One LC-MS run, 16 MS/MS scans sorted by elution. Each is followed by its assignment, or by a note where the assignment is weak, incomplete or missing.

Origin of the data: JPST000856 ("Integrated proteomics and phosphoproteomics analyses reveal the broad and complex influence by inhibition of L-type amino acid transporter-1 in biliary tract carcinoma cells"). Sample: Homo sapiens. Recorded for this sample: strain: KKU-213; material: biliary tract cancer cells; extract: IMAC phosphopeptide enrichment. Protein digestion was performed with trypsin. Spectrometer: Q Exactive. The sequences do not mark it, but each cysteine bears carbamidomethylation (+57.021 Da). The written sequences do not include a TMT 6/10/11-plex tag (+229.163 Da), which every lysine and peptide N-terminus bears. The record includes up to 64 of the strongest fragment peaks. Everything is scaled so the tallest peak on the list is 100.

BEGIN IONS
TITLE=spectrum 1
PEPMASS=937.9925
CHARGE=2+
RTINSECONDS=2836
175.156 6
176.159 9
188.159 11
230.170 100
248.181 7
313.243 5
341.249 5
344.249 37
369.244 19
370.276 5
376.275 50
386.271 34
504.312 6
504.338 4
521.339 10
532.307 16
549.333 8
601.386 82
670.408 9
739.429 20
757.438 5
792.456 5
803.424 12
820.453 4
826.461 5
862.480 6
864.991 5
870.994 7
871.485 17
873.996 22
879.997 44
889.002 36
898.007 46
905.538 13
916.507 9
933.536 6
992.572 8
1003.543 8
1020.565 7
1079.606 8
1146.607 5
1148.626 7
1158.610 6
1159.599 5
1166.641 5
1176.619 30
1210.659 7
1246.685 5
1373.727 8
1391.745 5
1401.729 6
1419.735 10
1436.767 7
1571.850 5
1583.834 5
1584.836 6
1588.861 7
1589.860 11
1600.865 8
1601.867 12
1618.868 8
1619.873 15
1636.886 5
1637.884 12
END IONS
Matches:
1) RYPSSISSS(+79.97)PQK [highly likely]
2) RYPSSISS(+79.97)SPQK [less likely]
Too few site-determining ions to place the modification firmly.
From protein: Ubiquitin-associated protein 2-like (UBAP2L, Q14157); Order not fixed by the main ion series: P3-S5, S8-S9
Marked peaks (top candidate): 376.275: y1 | 504.338: y2 | 601.386: y3 | 386.271: b1 | 549.333: b2 | 820.453: b5 | 933.536: b6 | 1020.565: b7 | 670.408: y4-H3PO4 | 757.438: y5-H3PO4 | 1391.745: y11-H3PO4 | 532.307: b2-NH3 | 803.424: b5-NH3 | 916.507: b6-NH3 | 1003.543: b7-NH3 | 1176.619: b9-H3PO4 | 1401.729: b11-H3PO4 | 521.339: a2 | 792.456: a5 | 905.538: a6 | 992.572: a7 | 889.002: p-H3PO4^2+ | 230.170: intact tag

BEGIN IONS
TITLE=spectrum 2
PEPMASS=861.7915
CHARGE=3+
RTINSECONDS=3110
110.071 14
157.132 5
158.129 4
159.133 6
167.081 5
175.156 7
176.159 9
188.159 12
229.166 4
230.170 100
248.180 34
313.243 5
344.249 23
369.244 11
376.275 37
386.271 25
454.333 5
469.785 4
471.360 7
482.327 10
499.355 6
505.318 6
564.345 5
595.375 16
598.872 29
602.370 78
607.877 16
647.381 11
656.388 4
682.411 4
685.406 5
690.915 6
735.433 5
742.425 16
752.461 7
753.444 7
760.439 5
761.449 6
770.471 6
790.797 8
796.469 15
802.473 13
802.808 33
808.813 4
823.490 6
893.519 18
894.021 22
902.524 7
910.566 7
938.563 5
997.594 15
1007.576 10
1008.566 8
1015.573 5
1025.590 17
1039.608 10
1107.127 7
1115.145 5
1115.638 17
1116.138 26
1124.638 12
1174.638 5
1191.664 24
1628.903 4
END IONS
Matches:
1) RLPSSPASPS(+79.97)PKGT(+79.97)PEK [almost certain]
From protein: Band 4.1-like protein 1 (EPB41L1, Q9H4G0); Order not fixed by the main ion series: P3-S5, P6-A7, P9-T14
Marked peaks: 376.275: y1 | 505.318: y2 | 602.370: y3 | 386.271: b1 | 499.355: b2 | 770.471: b5 | 938.563: b7 | 469.785: b7^2+ | 1025.590: b8 | 685.406: y4-H3PO4 | 742.425: y5-H3PO4 | 598.872: y7-H3PO4^2+ | 482.327: b2-NH3 | 752.461: b5-H2O | 753.444: b5-NH3 | 1007.576: b8-H2O | 1008.566: b8-NH3 | 1191.664: b10-H3PO4 | 823.490: b12-H3PO4^2+ | 471.360: a2 | 910.566: a7 | 997.594: a8 | 230.170: intact tag

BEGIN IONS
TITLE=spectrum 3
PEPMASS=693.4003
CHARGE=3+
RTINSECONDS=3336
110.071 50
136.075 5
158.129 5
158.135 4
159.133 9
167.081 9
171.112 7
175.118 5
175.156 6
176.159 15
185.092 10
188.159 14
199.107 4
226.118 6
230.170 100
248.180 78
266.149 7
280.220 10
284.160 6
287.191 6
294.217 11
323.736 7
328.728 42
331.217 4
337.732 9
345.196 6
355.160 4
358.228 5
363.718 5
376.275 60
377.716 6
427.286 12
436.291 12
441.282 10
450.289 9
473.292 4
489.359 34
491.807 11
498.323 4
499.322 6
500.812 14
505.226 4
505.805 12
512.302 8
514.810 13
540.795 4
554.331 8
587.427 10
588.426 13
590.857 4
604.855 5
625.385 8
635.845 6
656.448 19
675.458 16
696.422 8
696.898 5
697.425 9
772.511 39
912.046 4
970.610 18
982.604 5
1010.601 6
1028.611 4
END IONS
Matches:
1) KS(+79.97)PQEPTPSVIK [almost certain]
From protein: ETS domain-containing protein Elk-4 (ELK4, P28324); Order not fixed by the main ion series: P3-E5, P6-T7
Marked peaks: 376.275: y1 | 489.359: y2 | 588.426: y3 | 675.458: y4 | 772.511: y5 | 970.610: y7 | 587.427: b1 | 294.217: b1^2+ | 377.716: b2^2+ | 656.448: b2-H3PO4 | 328.728: b2-H3PO4^2+ | 441.282: b4-H3PO4^2+ | 1010.601: b5-H3PO4 | 505.805: b5-H3PO4^2+ | 554.331: b6-H3PO4^2+ | 604.855: b7-H3PO4^2+ | 696.898: b9-H3PO4^2+ | 266.149: internal PSV-H2O | 284.160: internal PSV | 355.160: internal PQE | 230.170: intact tag

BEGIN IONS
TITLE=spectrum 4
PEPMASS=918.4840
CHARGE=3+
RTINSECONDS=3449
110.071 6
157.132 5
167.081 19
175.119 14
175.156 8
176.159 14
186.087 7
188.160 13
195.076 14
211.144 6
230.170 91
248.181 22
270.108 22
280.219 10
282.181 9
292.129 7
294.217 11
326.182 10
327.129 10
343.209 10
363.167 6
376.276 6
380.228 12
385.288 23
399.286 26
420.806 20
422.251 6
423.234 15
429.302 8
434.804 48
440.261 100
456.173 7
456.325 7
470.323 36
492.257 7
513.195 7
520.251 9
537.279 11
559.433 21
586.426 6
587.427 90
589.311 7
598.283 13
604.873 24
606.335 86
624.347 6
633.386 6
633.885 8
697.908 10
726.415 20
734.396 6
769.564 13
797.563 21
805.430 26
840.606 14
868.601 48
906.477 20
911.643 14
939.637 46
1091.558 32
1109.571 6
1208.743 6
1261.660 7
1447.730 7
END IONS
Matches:
1) KPLAAPGDGEGLGQTAQPS(+79.97)PPAR [almost certain]
From protein: Centrosomal protein of 170 kDa protein B (CEP170B, Q9Y4F5); Order not fixed by the main ion series: P2-L3, P6-D8, L12-S19, P21-A22
Marked peaks: 175.119: y1 | 343.209: y3 | 440.261: y4 | 587.427: b1 | 294.217: b1^2+ | 797.563: b3 | 399.286: b3^2+ | 868.601: b4 | 434.804: b4^2+ | 939.637: b5 | 470.323: b5^2+ | 1208.743: b8 | 604.873: b8^2+ | 633.386: b9^2+ | 697.908: b10^2+ | 726.415: b11^2+ | 326.182: y3-NH3 | 422.251: y4-H2O | 423.234: y4-NH3 | 606.335: y6-H3PO4 | 734.396: y7-H3PO4 | 805.430: y8-H3PO4 | 906.477: y9-H3PO4 | 1091.558: y11-H3PO4 | 1261.660: y13-H3PO4 | 1447.730: y15-H3PO4 | 559.433: a1 | 769.564: a3 | 840.606: a4 | 911.643: a5 | 186.087: internal GQ | 211.144: internal PL | 270.108: internal PGD | 282.181: internal PLA | 327.129: internal PGDG | 456.173: internal PGDGE | 513.195: internal PGDGEG | 230.170: intact tag | 633.885: b9^2+ 13C

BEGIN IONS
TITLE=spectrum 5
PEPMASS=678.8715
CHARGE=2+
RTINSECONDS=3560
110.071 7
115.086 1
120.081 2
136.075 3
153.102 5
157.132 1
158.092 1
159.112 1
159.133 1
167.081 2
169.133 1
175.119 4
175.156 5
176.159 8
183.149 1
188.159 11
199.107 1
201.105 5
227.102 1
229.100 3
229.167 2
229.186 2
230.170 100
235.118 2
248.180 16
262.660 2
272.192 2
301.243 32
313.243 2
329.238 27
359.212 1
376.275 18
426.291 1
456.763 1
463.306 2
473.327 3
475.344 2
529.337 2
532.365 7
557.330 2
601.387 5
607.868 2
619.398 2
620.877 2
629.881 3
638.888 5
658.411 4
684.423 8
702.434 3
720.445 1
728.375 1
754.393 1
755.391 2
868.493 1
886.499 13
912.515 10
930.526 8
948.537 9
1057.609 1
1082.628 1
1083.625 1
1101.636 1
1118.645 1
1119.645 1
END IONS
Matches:
1) VPMT(+79.97)SGVK [more likely than not]
2) VPMTS(+79.97)GVK [less likely]
Too few site-determining ions to place the modification firmly.
From protein: Sarcoplasmic/endoplasmic reticulum calcium ATPase 2 (ATP2A2, P16615)
Marked peaks (top candidate): 376.275: y1 | 475.344: y2 | 532.365: y3 | 619.398: y4 | 329.238: b1 | 426.291: b2 | 557.330: b3 | 601.387: y4-H2O | 702.434: y5-H3PO4 | 930.526: y7-H3PO4 | 301.243: a1 | 529.337: a3 | 629.881: p-H3PO4^2+ | 230.170: intact tag

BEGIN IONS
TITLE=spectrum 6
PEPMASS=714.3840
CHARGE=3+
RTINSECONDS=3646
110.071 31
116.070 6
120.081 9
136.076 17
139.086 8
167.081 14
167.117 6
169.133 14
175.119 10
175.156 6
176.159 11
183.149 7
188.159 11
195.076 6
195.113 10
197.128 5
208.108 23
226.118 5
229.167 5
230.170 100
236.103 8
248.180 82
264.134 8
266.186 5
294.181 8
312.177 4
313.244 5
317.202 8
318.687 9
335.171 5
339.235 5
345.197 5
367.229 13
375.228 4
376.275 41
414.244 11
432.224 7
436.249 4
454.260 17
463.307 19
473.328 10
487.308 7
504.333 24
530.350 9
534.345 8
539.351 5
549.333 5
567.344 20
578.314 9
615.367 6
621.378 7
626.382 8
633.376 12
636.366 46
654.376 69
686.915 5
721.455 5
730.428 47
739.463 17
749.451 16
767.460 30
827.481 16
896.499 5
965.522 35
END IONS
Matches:
1) HSLSIPPVSS(+79.97)PPEQK [highly likely]
2) HSLSIPPVS(+79.97)SPPEQK [less likely]
Too few site-determining ions to place the modification firmly.
From protein: Centriole and centriolar satellite protein OFD1 (OFD1, O75665); Order not fixed by the main ion series: P6-S10
Marked peaks (top candidate): 376.275: y1 | 504.333: y2 | 633.376: y3 | 730.428: y4 | 827.481: y5 | 414.244: y5^2+ | 367.229: b1 | 454.260: b2 | 567.344: b3 | 654.376: b4 | 767.460: b5 | 487.308: y2-NH3 | 615.367: y3-H2O | 896.499: y6-H3PO4 | 436.249: b2-H2O | 549.333: b3-H2O | 636.366: b4-H2O | 318.687: b4-H2O^2+ | 749.451: b5-H2O | 375.228: b5-H2O^2+ | 339.235: a1 | 539.351: a3 | 626.382: a4 | 739.463: a5 | 167.117: internal PP-CO | 169.133: internal PV-CO | 195.113: internal PP | 197.128: internal PV | 294.181: internal PPV | 110.071: imm(H) | 230.170: intact tag

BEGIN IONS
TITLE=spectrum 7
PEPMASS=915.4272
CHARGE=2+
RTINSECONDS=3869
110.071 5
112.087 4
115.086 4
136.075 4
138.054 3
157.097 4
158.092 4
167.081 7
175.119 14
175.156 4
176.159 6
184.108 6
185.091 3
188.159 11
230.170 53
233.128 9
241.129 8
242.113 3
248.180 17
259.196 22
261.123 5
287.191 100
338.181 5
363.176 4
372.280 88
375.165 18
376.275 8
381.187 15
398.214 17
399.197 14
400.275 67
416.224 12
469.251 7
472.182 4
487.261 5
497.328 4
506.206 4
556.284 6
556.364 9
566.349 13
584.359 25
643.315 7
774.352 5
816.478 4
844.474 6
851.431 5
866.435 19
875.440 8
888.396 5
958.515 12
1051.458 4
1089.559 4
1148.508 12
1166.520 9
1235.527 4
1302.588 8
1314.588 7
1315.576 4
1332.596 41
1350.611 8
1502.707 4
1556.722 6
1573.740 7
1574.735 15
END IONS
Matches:
1) GLPSPYNMSS(+79.97)APGSR [highly likely]
2) GLPSPYNMS(+79.97)SAPGSR [less likely]
Too few site-determining ions to place the modification firmly.
From protein: Desmoplakin (DSP, P15924); Order not fixed by the main ion series: P5-Y6, S9-S10, P12-S14
Marked peaks (top candidate): 175.119: y1 | 416.224: y4 | 487.261: y5 | 287.191: b1 | 400.275: b2 | 497.328: b3 | 584.359: b4 | 844.474: b6 | 958.515: b7 | 1089.559: b8 | 158.092: y1-NH3 | 398.214: y4-H2O | 399.197: y4-NH3 | 469.251: y5-H2O | 556.284: y6-H3PO4 | 643.315: y7-H3PO4 | 774.352: y8-H3PO4 | 888.396: y9-H3PO4 | 1051.458: y10-H3PO4 | 1148.508: y11-H3PO4 | 1332.596: y13-H3PO4 | 566.349: b4-H2O | 259.196: a1 | 372.280: a2 | 556.364: a4 | 816.478: a6 | 866.435: p-H3PO4^2+ | 157.097: internal PS-CO | 167.081: internal PS-H2O | 185.091: internal PS | 233.128: internal PY-CO | 242.113: internal PGS | 261.123: internal PY | 375.165: internal PYN | 506.206: internal PYNM | 112.087: imm(R-NH3) | 136.075: imm(Y) | 230.170: intact tag

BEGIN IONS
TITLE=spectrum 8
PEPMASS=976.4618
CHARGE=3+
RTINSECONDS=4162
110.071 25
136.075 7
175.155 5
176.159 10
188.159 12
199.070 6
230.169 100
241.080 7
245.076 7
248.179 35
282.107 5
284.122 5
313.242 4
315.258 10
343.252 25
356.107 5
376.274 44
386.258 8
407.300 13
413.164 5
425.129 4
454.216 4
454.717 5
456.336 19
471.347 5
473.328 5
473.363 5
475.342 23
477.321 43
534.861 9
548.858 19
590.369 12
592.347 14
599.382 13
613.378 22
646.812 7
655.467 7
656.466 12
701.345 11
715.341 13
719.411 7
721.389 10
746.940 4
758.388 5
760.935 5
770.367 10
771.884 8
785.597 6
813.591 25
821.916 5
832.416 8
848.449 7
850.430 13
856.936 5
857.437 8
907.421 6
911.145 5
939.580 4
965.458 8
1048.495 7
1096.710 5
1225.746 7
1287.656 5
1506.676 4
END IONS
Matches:
1) LLKPGEEPS(+79.97)EYT(+79.97)DEEDTK [more likely than not]
2) LLKPGEEPS(+79.97)EY(+79.97)TDEEDTK [less likely]
Too few site-determining ions to place the modification firmly.
From protein: Membrane-associated progesterone receptor component 2 (PGRMC2, O15173)
Marked peaks (top candidate): 376.274: y1 | 477.321: y2 | 592.347: y3 | 721.389: y4 | 850.430: y5 | 965.458: y6 | 343.252: b1 | 456.336: b2 | 813.591: b3 | 407.300: b3^2+ | 1096.710: b6 | 548.858: b6^2+ | 1225.746: b7 | 613.378: b7^2+ | 832.416: y5-H2O | 1048.495: y7-H3PO4 | 760.935: b10-H3PO4^2+ | 315.258: a1 | 785.597: a3 | 245.076: internal DE | 284.122: internal PGE | 413.164: internal PGEE | 471.347: internal LK | 136.075: imm(Y) | 230.169: intact tag

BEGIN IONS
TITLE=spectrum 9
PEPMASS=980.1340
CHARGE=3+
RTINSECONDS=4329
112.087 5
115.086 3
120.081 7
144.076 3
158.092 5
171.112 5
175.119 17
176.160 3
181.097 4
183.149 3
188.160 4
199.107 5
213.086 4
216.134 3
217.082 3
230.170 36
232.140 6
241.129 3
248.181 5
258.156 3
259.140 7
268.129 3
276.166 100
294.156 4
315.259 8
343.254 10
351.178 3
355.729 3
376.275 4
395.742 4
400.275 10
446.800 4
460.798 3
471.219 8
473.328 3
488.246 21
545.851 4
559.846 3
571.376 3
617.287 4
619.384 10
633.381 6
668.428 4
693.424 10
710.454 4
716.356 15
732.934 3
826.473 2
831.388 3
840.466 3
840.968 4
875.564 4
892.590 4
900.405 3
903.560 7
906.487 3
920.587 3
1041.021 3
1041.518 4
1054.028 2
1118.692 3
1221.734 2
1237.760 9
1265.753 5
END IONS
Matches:
1) LGPGRPLPTFPTSECTS(+79.97)DVEPDTR [more likely than not]
2) LGPGRPLPTFPTSECT(+79.97)SDVEPDTR [less likely]
Too few site-determining ions to place the modification firmly.
From protein: ATP-dependent RNA helicase DDX54 (DDX54, Q8TDD1)
Marked peaks (top candidate): 175.119: y1 | 276.166: y2 | 488.246: y4 | 617.287: y5 | 716.356: y6 | 831.388: y7 | 343.254: b1 | 400.275: b2 | 710.454: b5 | 355.729: b5^2+ | 920.587: b7 | 460.798: b7^2+ | 1118.692: b9 | 559.846: b9^2+ | 1265.753: b10 | 633.381: b10^2+ | 840.466: b14^2+ | 158.092: y1-NH3 | 258.156: y2-H2O | 259.140: y2-NH3 | 471.219: y4-NH3 | 900.405: y8-H3PO4 | 693.424: b5-NH3 | 395.742: b6-NH3^2+ | 903.560: b7-NH3 | 315.259: a1 | 892.590: a7 | 1237.760: a10 | 171.112: internal PT-CO | 181.097: internal PT-H2O | 199.107: internal PT | 213.086: internal PD | 217.082: internal SE | 112.087: imm(R-NH3) | 120.081: imm(F) | 230.170: intact tag | 840.968: b14^2+ 13C

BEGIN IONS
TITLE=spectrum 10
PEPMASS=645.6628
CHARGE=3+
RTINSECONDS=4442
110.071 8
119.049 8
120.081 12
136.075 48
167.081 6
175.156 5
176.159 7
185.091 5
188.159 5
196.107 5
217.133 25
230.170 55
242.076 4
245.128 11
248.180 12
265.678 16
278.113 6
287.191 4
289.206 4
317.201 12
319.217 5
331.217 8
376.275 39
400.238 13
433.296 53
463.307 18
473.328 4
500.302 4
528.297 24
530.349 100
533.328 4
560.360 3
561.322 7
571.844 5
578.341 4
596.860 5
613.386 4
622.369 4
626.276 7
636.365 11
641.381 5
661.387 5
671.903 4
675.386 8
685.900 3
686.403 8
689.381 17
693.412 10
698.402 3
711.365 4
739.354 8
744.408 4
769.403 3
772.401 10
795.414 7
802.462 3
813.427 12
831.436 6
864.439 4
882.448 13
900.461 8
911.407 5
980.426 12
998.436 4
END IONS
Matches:
1) TS(+79.97)QLGDSPFYPGK [almost certain]
From protein: Nuclear pore complex protein Nup153 (NUP153, P49790); Order not fixed by the main ion series: S2-Q3, G5-D6, P8-F9
Marked peaks: 376.275: y1 | 433.296: y2 | 530.349: y3 | 265.678: y3^2+ | 693.412: y4 | 331.217: b1 | 626.276: b3 | 739.354: b4 | 911.407: b6 | 998.436: b7 | 400.238: b2-H3PO4 | 528.297: b3-H3PO4 | 641.381: b4-H3PO4 | 698.402: b5-H3PO4 | 813.427: b6-H3PO4 | 900.461: b7-H3PO4 | 980.426: b7-H2O | 711.365: a4 | 167.081: internal SP-H2O | 185.091: internal SP | 217.133: internal PF-CO | 245.128: internal PF | 120.081: imm(F) | 136.075: imm(Y) | 230.170: intact tag

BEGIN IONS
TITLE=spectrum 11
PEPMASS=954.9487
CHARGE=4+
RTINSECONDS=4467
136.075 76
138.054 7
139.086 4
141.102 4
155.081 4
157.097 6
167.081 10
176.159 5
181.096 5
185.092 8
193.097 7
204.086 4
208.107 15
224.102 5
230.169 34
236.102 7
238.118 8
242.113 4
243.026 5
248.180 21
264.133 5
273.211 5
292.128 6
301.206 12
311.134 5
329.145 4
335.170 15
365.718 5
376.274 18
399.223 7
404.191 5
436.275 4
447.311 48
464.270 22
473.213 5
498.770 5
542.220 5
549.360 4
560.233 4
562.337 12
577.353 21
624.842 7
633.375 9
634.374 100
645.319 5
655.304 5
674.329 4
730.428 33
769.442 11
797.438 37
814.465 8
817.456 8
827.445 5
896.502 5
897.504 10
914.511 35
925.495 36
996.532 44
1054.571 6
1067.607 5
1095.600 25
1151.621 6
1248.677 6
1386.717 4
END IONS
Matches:
1) AYLGYQAVPSGSSGSLSTSSSSS(+79.97)PPGT(+79.97)PSPADAK [less likely]
2) AYLGYQAVPS(+79.97)GSSGSLSTSSSSSPPGT(+79.97)PSPADAK [less likely]
3) AYLGYQAVPSGS(+79.97)SGSLSTSSSSSPPGT(+79.97)PSPADAK [less likely]
4) AYLGYQAVPSGSSGS(+79.97)LSTSSSSSPPGT(+79.97)PSPADAK [less likely]
Too few site-determining ions to place the modification firmly.
Marked peaks (top candidate): 376.274: y1 | 447.311: y2 | 562.337: y3 | 633.375: y4 | 730.428: y5 | 365.718: y5^2+ | 817.456: y6 | 914.511: y7 | 301.206: b1 | 464.270: b2 | 577.353: b3 | 634.374: b4 | 797.438: b5 | 925.495: b6 | 996.532: b7 | 1095.600: b8 | 896.502: y7-H2O | 1054.571: y9-H3PO4 | 1151.621: y10-H3PO4 | 1248.677: y11-H3PO4 | 624.842: y11-H3PO4^2+ | 273.211: a1 | 436.275: a2 | 549.360: a3 | 769.442: a5 | 897.504: a6 | 1067.607: a8 | 155.081: internal PG | 157.097: internal PS-CO | 167.081: internal PS-H2O | 185.092: internal PS | 224.102: internal PSG-H2O | 242.113: internal PSG | 264.133: internal YQ-CO | 292.128: internal YQ | 329.145: internal PSGS | 136.075: imm(Y) | 230.169: intact tag

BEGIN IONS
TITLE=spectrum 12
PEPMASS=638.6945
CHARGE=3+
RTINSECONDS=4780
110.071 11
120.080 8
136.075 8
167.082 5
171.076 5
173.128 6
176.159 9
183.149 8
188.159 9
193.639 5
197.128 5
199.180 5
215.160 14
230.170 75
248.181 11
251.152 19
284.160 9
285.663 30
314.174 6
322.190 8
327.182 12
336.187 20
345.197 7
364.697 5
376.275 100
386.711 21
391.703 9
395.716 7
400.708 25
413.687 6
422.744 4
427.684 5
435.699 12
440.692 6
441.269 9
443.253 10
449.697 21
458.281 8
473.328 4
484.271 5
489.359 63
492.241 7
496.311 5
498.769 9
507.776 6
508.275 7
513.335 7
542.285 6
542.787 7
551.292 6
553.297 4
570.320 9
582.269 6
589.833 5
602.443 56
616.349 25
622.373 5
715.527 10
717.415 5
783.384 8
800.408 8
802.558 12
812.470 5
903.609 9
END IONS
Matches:
1) RDS(+79.97)TEITSILLK [highly likely]
From protein: E3 ubiquitin-protein ligase HACE1 (HACE1, Q8IYU2); Order not fixed by the main ion series: S3-E5
Marked peaks: 376.275: y1 | 489.359: y2 | 602.443: y3 | 715.527: y4 | 802.558: y5 | 903.609: y6 | 193.639: b1^2+ | 251.152: b2^2+ | 449.697: b5^2+ | 484.271: b2-NH3 | 570.320: b3-H3PO4 | 285.663: b3-H3PO4^2+ | 336.187: b4-H3PO4^2+ | 800.408: b5-H3PO4 | 400.708: b5-H3PO4^2+ | 440.692: b5-H2O^2+ | 507.776: b7-H3PO4^2+ | 551.292: b8-H3PO4^2+ | 230.170: intact tag | 508.275: b7-H3PO4^2+ 13C

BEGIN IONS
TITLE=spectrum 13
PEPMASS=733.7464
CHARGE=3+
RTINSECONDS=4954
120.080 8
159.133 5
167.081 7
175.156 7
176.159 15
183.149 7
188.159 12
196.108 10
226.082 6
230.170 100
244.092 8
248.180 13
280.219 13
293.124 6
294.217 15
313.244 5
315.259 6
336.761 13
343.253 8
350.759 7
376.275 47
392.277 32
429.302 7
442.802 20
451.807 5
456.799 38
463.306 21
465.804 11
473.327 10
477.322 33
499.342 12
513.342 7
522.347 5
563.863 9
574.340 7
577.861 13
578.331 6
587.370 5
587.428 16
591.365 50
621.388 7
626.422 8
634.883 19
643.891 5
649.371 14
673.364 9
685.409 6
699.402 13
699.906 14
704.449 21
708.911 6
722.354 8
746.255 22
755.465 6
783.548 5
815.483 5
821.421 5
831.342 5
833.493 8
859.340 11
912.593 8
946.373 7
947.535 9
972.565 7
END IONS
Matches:
1) KLT(+79.97)ELENELNTK [almost certain]
From protein: Afadin (AFDN, P55196); Order not fixed by the main ion series: T3-E6
Marked peaks: 376.275: y1 | 477.322: y2 | 591.365: y3 | 704.449: y4 | 833.493: y5 | 947.535: y6 | 587.428: b1 | 294.217: b1^2+ | 350.759: b2^2+ | 574.340: y3-NH3 | 815.483: y5-H2O | 783.548: b3-H3PO4 | 392.277: b3-H3PO4^2+ | 912.593: b4-H3PO4 | 456.799: b4-H3PO4^2+ | 513.342: b5-H3PO4^2+ | 577.861: b6-H3PO4^2+ | 634.883: b7-H3PO4^2+ | 699.402: b8-H3PO4^2+ | 226.082: internal EN-H2O | 244.092: internal EN | 230.170: intact tag | 699.906: b8-H3PO4^2+ 13C

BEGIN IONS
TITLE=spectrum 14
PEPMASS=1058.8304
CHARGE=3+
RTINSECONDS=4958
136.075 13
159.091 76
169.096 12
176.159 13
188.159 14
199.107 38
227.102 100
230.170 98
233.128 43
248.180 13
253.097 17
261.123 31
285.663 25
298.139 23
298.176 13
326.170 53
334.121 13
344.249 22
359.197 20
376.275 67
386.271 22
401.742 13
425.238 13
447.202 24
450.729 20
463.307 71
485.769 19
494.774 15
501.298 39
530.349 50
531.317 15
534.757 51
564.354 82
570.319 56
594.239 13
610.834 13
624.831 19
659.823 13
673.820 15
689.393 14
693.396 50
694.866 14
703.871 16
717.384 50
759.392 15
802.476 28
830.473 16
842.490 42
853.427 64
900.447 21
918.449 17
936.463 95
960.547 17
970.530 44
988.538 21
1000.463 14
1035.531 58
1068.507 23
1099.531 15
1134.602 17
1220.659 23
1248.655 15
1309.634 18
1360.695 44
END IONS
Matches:
1) RDS(+79.97)FIGTPYWM(+15.99)APEVVM(+15.99)CETSK [almost certain]
From protein: STE20-like serine/threonine-protein kinase (SLK, Q9H2G2); Order not fixed by the main ion series: S3-Y9, W10-V15
Marked peaks: 376.275: y1 | 463.307: y2 | 564.354: y3 | 693.396: y4 | 853.427: y5 | 1000.463: y6 | 1099.531: y7 | 386.271: b1 | 501.298: b2 | 673.820: b9^2+ | 936.463: y6-CH4SO | 1035.531: y7-CH4SO | 1134.602: y8-CH4SO | 1309.634: y9-H2O | 1360.695: y10-CH4SO | 570.319: b3-H3PO4 | 285.663: b3-H3PO4^2+ | 717.384: b4-H3PO4 | 359.197: b4-H3PO4^2+ | 830.473: b5-H3PO4 | 988.538: b7-H3PO4 | 1068.507: b7-H2O | 494.774: b7-H3PO4^2+ | 534.757: b7-H2O^2+ | 1248.655: b9-H3PO4 | 624.831: b9-H3PO4^2+ | 169.096: internal AP | 199.107: internal TP | 227.102: internal PE | 233.128: internal PY-CO | 261.123: internal PY | 298.139: internal APE | 326.170: internal PEV | 334.121: internal WM(+15.99) | 425.238: internal PEVV | 447.202: internal PYW | 594.239: internal PYWM(+15.99) | 136.075: imm(Y) | 159.091: imm(W) | 230.170: intact tag

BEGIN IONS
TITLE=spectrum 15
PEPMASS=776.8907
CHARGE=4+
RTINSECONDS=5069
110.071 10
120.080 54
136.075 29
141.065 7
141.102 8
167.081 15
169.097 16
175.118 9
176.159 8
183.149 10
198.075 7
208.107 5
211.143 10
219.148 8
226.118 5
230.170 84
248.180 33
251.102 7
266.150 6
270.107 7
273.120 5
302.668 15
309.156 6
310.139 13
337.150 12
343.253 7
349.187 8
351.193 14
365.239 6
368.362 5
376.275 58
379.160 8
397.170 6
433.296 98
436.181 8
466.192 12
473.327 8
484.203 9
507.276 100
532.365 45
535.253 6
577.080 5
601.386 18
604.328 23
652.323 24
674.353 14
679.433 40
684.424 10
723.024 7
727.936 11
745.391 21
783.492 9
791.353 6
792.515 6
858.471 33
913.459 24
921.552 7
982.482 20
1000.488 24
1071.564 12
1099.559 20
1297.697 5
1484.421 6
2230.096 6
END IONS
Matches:
1) YGGPPPDSVYSGQQPS(+79.97)VGTEIFVGK [less likely]
2) YGGPPPDSVYS(+79.97)GQQPSVGTEIFVGK [less likely]
3) YGGPPPDSVY(+79.97)SGQQPSVGTEIFVGK [less likely]
4) YGGPPPDSVYSGQQPSVGT(+79.97)EIFVGK [less likely]
Too few site-determining ions to place the modification firmly.
From protein: Heterogeneous nuclear ribonucleoprotein Q (SYNCRIP, O60506)
Marked peaks (top candidate): 376.275: y1 | 433.296: y2 | 532.365: y3 | 679.433: y4 | 792.515: y5 | 921.552: y6 | 507.276: b3 | 604.328: b4 | 913.459: b7 | 1000.488: b8 | 1099.559: b9 | 982.482: b8-H2O | 365.239: a1 | 1071.564: a9 | 226.118: internal QP | 251.102: internal YS | 273.120: internal SGQ | 309.156: internal GGPP | 310.139: internal PPD | 349.187: internal GPPP | 397.170: internal PPDS | 436.181: internal YSGQ | 120.080: imm(F) | 136.075: imm(Y) | 230.170: intact tag

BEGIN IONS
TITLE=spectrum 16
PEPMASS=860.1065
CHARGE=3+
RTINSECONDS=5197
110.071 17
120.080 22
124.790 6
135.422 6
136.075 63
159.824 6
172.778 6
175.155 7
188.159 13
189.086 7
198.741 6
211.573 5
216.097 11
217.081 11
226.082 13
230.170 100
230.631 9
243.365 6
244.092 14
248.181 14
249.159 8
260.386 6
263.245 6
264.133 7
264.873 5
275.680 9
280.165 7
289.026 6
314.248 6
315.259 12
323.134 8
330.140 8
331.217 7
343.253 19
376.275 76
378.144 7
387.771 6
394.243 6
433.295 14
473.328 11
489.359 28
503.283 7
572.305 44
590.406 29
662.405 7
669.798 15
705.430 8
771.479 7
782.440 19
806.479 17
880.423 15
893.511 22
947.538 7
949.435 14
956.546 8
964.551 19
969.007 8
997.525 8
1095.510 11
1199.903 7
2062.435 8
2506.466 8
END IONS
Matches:
1) ICS(+79.97)PLSGANEYIASTDTLK [highly likely]
From protein: Ribosomal protein S6 kinase delta-1 (RPS6KC1, Q96S38); Order not fixed by the main ion series: S3-L5, S6-A8, N9-I12
Marked peaks: 376.275: y1 | 489.359: y2 | 590.406: y3 | 705.430: y4 | 806.479: y5 | 893.511: y6 | 964.551: y7 | 343.253: b1 | 503.283: b2 | 880.423: b5 | 1095.510: b8 | 572.305: b3-H3PO4 | 782.440: b5-H3PO4 | 949.435: b6-H2O | 997.525: b8-H3PO4 | 315.259: a1 | 189.086: internal ST | 216.097: internal SGA | 217.081: internal TD | 226.082: internal NE-H2O | 244.092: internal NE | 330.140: internal SGAN | 378.144: internal S(+79.97)PL | 136.075: imm(Y) | 230.170: intact tag